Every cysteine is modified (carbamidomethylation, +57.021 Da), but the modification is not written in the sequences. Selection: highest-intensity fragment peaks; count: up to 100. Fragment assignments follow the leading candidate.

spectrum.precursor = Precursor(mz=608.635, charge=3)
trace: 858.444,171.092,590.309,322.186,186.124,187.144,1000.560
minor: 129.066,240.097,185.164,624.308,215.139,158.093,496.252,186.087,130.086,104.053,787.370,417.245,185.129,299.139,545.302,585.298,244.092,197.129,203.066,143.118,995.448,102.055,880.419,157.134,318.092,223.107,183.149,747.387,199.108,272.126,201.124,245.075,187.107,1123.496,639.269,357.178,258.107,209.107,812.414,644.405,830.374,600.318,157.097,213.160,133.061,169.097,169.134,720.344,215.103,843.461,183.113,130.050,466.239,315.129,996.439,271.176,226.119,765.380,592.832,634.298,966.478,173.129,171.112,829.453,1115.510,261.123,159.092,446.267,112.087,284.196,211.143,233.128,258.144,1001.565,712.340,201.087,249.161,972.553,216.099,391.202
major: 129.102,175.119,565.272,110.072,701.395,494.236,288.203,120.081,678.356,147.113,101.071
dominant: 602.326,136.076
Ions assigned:
602.326: y5
129.102: internal VG-CO
175.119: y1
565.272: b5
110.072: imm. H
701.395: y6
494.236: b4
288.203: y2
678.356: b6
101.071: imm. Q
240.097: b2-H2O
158.093: y1-NH3
186.087: internal GQ
417.245: y3
185.129: internal AL
545.302: y4
585.298: y5-NH3
244.092: internal DQ
203.066: internal SD
995.448: b9
102.055: a1
880.419: b8
157.134: internal AL-CO
318.092: internal SDD
747.387: b7-H2O
201.124: internal LS
1123.496: b10
357.178: b3
258.107: b2
157.097: internal VG
183.113: internal LS-H2O
130.050: b1
466.239: a4
315.129: internal GQE
271.176: y2-NH3
765.380: b7
173.129: internal LS-CO
829.453: y7
112.087: imm. R-NH3
216.099: internal DQ-CO
322.186: internal HAL
Peptide candidates:
  (+42.01)-SQVHALSDDQVGQELR (99%)
Modified residues: acetylation on the N-terminus; Intensity explained: 57%; Bond coverage: 15 of 15; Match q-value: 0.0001; Observed mass: 1822.883 Da

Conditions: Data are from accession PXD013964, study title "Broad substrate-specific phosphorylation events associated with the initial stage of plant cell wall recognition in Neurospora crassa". Origin (species): Neurospora crassa. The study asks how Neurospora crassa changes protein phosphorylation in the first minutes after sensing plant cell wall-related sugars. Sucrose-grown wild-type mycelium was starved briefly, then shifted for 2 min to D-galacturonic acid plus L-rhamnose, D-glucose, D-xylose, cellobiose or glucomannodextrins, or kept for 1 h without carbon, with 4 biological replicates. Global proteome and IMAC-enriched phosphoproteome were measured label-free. Conditions of this sample: strain: FGSC 2489; genotype: wild type; medium: Vogel's salts, pre-grown on 2% sucrose; treatment: glucomannodextrins; dose: 2 mM; time: 2 minute. Peptides were produced with trypsin as the protease. Data were collected on Q Exactive.